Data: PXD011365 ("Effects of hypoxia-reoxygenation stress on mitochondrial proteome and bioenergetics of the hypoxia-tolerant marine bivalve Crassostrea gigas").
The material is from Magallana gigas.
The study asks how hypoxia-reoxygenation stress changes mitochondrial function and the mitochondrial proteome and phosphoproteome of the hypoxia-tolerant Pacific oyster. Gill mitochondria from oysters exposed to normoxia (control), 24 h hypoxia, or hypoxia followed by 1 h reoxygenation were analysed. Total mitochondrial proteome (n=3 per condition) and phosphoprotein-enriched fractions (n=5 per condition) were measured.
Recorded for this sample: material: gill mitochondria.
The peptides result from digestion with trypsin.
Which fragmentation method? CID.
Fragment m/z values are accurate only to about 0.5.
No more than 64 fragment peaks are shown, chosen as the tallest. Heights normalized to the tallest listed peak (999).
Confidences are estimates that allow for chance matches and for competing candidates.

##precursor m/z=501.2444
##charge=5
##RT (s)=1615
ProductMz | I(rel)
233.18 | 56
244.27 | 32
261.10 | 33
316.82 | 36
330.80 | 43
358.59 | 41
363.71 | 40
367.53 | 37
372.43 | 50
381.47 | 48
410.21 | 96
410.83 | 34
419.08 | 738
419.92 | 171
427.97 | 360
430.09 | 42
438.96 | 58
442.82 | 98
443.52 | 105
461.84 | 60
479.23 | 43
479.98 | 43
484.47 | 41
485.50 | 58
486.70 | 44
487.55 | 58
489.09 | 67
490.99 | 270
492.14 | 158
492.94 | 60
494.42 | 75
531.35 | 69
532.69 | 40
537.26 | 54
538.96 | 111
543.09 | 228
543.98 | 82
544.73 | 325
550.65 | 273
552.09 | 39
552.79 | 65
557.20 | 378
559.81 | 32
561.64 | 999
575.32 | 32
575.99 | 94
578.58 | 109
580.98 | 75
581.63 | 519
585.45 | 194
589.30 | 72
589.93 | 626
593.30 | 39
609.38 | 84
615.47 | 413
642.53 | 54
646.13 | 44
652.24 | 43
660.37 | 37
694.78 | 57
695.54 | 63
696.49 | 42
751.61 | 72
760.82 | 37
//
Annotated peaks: 581.63 is y14 3+; 427.97 is y7 2+; 543.09 is y13 3+; 578.58 is y9 2+; 589.30 is y5; 531.35 is b4; 233.18 is a2; 660.37 is b5; 261.10 is b2
Leading candidate: FLRNETDNQTKWDQHSNNVR (99%)
Chemical formula: C105H160N36O36
Theoretical neutral mass: 2501.1796 Da
Mass error: +2.4 ppm
Explained intensity: 17%
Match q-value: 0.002
Neutral mass: 2501.186 Da